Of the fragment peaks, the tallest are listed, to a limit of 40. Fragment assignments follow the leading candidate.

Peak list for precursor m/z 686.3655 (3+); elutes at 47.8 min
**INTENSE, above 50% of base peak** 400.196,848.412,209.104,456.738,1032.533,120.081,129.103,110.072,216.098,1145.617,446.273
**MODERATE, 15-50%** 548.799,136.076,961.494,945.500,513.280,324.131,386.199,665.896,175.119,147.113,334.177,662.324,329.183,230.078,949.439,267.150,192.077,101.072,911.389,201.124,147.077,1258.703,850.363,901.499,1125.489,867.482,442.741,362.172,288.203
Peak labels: 400.196 is b7 2+, 848.412 is y8, 209.104 is b2, 456.738 is b8 2+, 1032.533 is y10, 110.072 is Imm-H, 1145.617 is y11, 446.273 is y4, 548.799 is b10 2+, 961.494 is y9, 513.280 is b9 2+, 324.131 is b3, 175.119 is y1, 662.324 is b6, 101.072 is Imm-Q, 1258.703 is y12, 867.482 is y16 2+, 288.203 is y2
Putative IDs: {"AHDPQLHLLAIGTEDGTLR": 0.99}
Modified residues: none; Elemental formula: C89H145N27O29; Calculated mass: 2056.0702 Da; Error: +2.2 ppm; Explained intensity: 56%; Backbone bonds with an ion: 11 of 18; Source protein: Lethal(2) giant larvae protein homolog 1-like isoform X1 (LOC116296285, A0A6P8I5D4); Residues: 44-62; Specificity: one end was not made by the enzyme; Order not shown by the fragments: A1-H2, P4-L6, G12-D15, G16-T17

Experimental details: Organism: Actinia fragacea. The sample: extract: SDT buffer protein extract, trypsin digest. Enzymatic digestion was performed using trypsin. Tandem mass spectra were obtained on Q Exactive HF by means of HCD fragmentation.